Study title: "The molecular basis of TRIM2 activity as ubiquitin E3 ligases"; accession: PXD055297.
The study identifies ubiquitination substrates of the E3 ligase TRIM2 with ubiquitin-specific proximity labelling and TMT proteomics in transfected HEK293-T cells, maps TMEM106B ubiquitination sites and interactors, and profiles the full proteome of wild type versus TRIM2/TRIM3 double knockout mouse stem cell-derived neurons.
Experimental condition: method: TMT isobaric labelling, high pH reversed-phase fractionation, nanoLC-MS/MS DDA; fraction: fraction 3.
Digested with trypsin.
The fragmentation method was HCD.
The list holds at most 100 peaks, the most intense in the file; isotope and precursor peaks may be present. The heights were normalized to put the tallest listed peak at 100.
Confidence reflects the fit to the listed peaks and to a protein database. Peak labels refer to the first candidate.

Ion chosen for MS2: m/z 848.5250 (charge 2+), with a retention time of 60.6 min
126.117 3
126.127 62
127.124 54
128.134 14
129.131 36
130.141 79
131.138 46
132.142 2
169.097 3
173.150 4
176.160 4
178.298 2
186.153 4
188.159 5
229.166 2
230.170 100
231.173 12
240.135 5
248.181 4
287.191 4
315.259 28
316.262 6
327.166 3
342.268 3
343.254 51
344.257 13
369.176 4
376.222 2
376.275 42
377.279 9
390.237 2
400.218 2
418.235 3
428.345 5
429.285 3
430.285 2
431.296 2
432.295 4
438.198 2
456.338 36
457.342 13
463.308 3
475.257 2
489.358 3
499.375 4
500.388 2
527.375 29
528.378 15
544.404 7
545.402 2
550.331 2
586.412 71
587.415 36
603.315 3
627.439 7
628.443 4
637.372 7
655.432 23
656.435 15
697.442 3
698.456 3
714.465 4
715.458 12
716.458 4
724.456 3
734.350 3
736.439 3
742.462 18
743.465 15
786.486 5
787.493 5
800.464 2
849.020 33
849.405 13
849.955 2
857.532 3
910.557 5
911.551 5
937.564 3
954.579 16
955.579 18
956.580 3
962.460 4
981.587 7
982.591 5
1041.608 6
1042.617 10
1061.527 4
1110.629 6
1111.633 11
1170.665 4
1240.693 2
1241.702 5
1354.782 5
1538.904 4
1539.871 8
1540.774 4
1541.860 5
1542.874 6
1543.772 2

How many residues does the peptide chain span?
A total of 12 residues.

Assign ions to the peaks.
230.170 [intact tag], 130.141 [tag reporter], 586.412 [y3], 126.127 [tag reporter], 127.124 [tag reporter], 343.254 [b1], 131.138 [tag reporter], 376.275 [y1], 456.338 [b2], 587.415 [y3 iso1], 129.131 [tag reporter], 527.375 [b3], 315.259 [a1], 655.432 [b4], 955.579 [y7 iso1], 742.462 [b5], 954.579 [y7], 656.435 [b4 iso1], 528.378 [b3 iso1], 743.465 [b5 iso1], 128.134 [tag reporter], 344.257 [b1 iso1], 457.342 [b2 iso1], 715.458 [y4], 231.173 [intact tag iso1], 377.279 [y1 iso1], 981.587 [b8], 627.439 [a4], 316.262 [a1 iso1], 1110.629 [b9], 1041.608 [y8], 240.135 [int(PAA)], 786.486 [y5], 910.557 [b7], 982.591 [b8 iso1], 428.345 [a2], 499.375 [a3], 369.176 [int(PAAE)], 716.458 [y4 iso1], 628.443 [a4 iso1], 714.465 [a5], 697.442 [y4-H2O], 489.358 [y2], 937.564 [y7-NH3], 956.580 [y7 iso2], 857.532 [y6], 724.456 [b5-H2O], 169.097 [int(PA)], 126.117 [tag reporter], 327.166 [int(SPAA)], 1240.693 [y10], 132.142 [tag reporter iso1], 400.218 [int(LAQS)]

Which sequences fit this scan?
(tmt)-ILAQSPAAEPLK(tmt)
Match confidence: 99%
Next best: none close

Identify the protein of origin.
Laminin subunit beta-1 (LAMB1, P07942, Homo sapiens), residues 1233 to 1244; number of other genes with the same peptide: 1.